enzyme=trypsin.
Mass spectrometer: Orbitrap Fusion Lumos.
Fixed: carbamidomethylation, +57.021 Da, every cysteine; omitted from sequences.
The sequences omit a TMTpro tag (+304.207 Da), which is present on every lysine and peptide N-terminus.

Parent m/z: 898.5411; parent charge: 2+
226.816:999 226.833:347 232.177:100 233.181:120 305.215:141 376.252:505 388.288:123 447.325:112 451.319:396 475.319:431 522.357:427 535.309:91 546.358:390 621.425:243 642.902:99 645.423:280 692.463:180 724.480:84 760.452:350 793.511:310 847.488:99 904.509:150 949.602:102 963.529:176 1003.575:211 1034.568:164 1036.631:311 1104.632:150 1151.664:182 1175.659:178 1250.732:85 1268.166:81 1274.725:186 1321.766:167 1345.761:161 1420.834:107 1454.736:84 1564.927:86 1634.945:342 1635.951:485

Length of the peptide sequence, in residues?
13 residues long.

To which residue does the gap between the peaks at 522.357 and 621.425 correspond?
A residue mass of 99.068, that of valine (V), matches the observed gap of 99.068.

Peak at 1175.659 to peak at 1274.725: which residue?
The gap amounts to 99.066; the matching residue is valine (V) at residue mass 99.068.

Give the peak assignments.
305.215 = cleaved tag | 376.252 = b1 | 447.325 = a2 | 451.319 = y1 | 475.319 = b2 | 522.357 = y2 | 546.358 = b3 | 621.425 = y3 | 645.423 = b4 | 692.463 = y4 | 760.452 = b5 | 793.511 = y5 | 847.488 = b6 | 904.509 = b7 | 949.602 = y7 | 1003.575 = b8 | 1036.631 = y8 | 1104.632 = b9 | 1151.664 = y9 | 1175.659 = b10 | 1250.732 = y10 | 1274.725 = b11 | 1321.766 = y11 | 1345.761 = b12 | 1420.834 = y12

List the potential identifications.
#1 AVAVDSGVTAVAK 0.99